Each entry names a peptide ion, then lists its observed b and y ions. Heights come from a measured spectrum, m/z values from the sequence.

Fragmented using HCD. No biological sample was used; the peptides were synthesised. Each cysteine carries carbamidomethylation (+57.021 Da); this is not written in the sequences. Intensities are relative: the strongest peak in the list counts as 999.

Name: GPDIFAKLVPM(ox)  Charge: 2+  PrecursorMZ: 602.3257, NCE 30
155.0815,40 [b2]
166.0532,70 [y1]
263.1060,999 [y2]
270.1085,290 [b3]
362.1744,30 [y3]
383.1925,50 [b4]
530.2609,20 [b5]
601.2980,30 [b6]
603.3535,30 [y5]
674.3906,70 [y6]
729.3930,30 [b7]
821.4590,110 [y7]
842.4771,90 [b8]
934.5430,20 [y8]
941.5455,230 [b9]
1049.5699,10 [y9]

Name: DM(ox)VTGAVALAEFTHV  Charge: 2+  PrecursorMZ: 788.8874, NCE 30
255.1452,240 [y2]
263.0696,999 [b2]
356.1928,130 [y3]
362.1380,280 [b3]
463.1857,160 [b4]
503.2613,160 [y4]
520.2072,30 [b5]
591.2443,170 [b6]
632.3038,140 [y5]
690.3127,70 [b7]
703.3409,210 [y6]
761.3498,40 [b8]
816.4250,180 [y7]
887.4622,430 [y8]
986.5306,270 [y9]
1057.5676,100 [y10]
1114.5891,370 [y11]
1215.6368,460 [y12]
1314.7052,150 [y13]

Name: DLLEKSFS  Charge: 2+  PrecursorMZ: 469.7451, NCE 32
106.0499,350 [y1]
229.1183,999 [b2]
253.1183,60 [y2]
342.2024,130 [b3]
355.6896,70 [y6 2+]
468.2453,699 [y4]
471.2449,60 [b4]
597.2878,789 [y5]
686.3719,120 [b6]
710.3719,849 [y6]

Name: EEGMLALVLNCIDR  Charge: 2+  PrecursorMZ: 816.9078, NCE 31
175.1190,240 [y1]
259.0925,60 [b2]
290.1459,60 [y2]
316.1139,300 [b3]
403.2299,20 [y3]
447.1544,100 [b4]
560.2385,50 [b5]
563.2606,110 [y4]
631.2756,110 [b6]
677.3035,370 [y5]
744.3597,60 [b7]
790.3876,799 [y6]
843.4280,40 [b8]
889.4560,899 [y7]
1002.5401,879 [y8]
1073.5771,999 [y9]
1186.6613,450 [y10]
1317.7018,40 [y11]
1374.7231,120 [y12]

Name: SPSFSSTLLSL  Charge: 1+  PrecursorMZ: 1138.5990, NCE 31
185.0921,264 [b2]
272.1241,361 [b3]
419.1925,999 [b4]
506.2245,819 [b5]
593.2566,194 [b6]
694.3043,264 [b7]
807.3883,624 [b8]
920.4724,291 [b9]

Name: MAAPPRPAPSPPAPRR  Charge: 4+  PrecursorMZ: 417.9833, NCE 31
175.1190,250 [y1]
203.0849,210 [b2]
214.6400,40 [y3 2+]
274.1220,90 [b3]
298.6850,40 [y5 2+]
347.2114,330 [y6 2+]
390.7274,10 [y7 2+]
401.2353,40 [y11 3+]
428.2728,70 [y3]
433.5862,170 [y12 3+]
439.2538,50 [y8 2+]
465.9371,999 [y13 3+]
489.6161,799 [y14 3+]
513.2952,829 [y15 3+]
523.2987,180 [y10 2+]
585.8080,40 [b12 2+]
596.3627,230 [y5]
621.3266,80 [b13 2+]
649.8757,140 [y12 2+]
693.4155,60 [y6]
698.4020,130 [y13 2+]
780.4475,10 [y7]
877.5002,20 [y8]